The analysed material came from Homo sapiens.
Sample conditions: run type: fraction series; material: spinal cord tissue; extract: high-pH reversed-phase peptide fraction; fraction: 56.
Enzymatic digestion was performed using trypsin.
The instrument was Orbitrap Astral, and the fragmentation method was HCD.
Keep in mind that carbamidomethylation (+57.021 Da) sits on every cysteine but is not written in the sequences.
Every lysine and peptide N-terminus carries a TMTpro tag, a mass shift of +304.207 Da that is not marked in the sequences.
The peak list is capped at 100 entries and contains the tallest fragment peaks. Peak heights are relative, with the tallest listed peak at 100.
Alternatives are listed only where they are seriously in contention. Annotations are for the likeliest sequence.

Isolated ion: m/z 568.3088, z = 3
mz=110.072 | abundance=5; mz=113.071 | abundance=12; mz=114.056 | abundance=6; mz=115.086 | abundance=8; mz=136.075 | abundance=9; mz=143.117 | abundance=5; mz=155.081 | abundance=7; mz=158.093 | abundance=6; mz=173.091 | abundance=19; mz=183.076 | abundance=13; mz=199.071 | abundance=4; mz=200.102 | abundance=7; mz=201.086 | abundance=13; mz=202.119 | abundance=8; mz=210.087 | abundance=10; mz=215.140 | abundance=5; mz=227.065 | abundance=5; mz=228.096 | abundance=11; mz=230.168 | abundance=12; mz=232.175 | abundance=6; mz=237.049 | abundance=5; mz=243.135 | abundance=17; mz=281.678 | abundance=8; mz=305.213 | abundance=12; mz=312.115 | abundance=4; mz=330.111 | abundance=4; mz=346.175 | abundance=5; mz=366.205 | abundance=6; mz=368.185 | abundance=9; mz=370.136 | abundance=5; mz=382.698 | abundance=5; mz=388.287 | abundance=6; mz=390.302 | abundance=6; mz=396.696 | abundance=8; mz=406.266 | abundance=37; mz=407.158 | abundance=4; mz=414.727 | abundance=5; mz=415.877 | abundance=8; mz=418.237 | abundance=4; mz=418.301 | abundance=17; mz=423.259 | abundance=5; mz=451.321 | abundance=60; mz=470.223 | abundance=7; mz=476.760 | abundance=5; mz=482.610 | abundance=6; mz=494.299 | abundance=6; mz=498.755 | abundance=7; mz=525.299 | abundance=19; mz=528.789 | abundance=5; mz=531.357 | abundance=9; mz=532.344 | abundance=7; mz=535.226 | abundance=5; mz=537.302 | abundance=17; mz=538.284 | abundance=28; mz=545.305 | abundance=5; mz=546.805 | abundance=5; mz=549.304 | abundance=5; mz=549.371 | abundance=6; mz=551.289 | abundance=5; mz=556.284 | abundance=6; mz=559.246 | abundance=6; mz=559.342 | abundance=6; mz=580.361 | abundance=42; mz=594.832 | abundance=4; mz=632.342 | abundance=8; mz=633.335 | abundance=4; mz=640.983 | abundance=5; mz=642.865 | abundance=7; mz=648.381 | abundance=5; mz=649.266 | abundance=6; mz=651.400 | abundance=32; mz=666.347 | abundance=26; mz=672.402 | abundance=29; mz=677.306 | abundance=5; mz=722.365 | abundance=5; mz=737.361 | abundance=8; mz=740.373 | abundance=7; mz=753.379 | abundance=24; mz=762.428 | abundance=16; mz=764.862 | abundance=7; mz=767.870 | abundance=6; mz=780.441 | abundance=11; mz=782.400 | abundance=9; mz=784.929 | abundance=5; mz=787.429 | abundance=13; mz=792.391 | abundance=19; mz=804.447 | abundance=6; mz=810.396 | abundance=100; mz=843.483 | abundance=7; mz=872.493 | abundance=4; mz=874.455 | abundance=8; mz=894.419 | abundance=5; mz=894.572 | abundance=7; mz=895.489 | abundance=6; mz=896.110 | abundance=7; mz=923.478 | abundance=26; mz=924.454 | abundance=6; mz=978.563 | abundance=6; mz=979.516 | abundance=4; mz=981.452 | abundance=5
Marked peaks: 451.321 (y1) | 580.361 (y2) | 651.400 (y3) | 780.441 (y4) | 406.266 (b1) | 537.302 (b2) | 666.347 (b3) | 753.379 (b4) | 810.396 (b5) | 923.478 (b6) | 281.678 (y2-18(2+)) | 762.428 (y4-18) | 792.391 (b5-18) | 782.400 (a5) | 895.489 (a6) | 305.213 (tag ion)
Putative peptide: TMESGLEAEK
Match confidence: very strong, 99%
Modified residues: only the fixed ones
Molecular formula: C60[13C]14H125N13[15N]4O25S
Calculated mass: 1701.9104 Da
Precursor mass error: -3.4 ppm
Explained intensity: 41%
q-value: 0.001
Protein: Ras association domain-containing protein 8 (RASSF8, Q8NHQ8)
Location: 267-276
Residues whose order the peaks leave open: none